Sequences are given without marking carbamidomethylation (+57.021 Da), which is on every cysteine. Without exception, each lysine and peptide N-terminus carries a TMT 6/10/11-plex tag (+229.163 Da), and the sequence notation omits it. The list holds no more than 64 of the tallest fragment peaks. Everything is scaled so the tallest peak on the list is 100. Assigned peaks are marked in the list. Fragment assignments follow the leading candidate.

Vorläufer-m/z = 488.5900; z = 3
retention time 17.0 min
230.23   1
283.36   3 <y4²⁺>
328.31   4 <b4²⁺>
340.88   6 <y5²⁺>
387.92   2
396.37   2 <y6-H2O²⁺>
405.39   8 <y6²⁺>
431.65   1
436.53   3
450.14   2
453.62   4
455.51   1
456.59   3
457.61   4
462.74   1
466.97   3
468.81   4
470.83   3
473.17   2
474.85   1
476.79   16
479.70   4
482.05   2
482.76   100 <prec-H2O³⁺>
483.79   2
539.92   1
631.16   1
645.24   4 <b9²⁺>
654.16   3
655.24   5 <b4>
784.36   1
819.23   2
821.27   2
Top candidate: RGPDEDRFSR - 0.98
Elemental formula: C58[13C]4H99N20[15N]O20
Calculated mass: 1462.7480 Da
Error: +0.1 ppm
Intensity explained: 65%
Bonds covered: 4 of 9
Source protein: Eukaryotic translation initiation factor 3 subunit A (Eif3a, P23116)
Residues: 970-979
Organism: Mus musculus
Measured neutral mass: 1462.748 Da
Residues whose order the peaks leave open: R1-D4, R7-S9

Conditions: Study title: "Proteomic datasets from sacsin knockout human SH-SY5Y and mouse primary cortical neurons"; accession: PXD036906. Species sampled: Mus musculus. Proteolysis was carried out with trypsin. The data were collected using CID fragmentation. The fragment scans are low resolution (about ±0.5 m/z).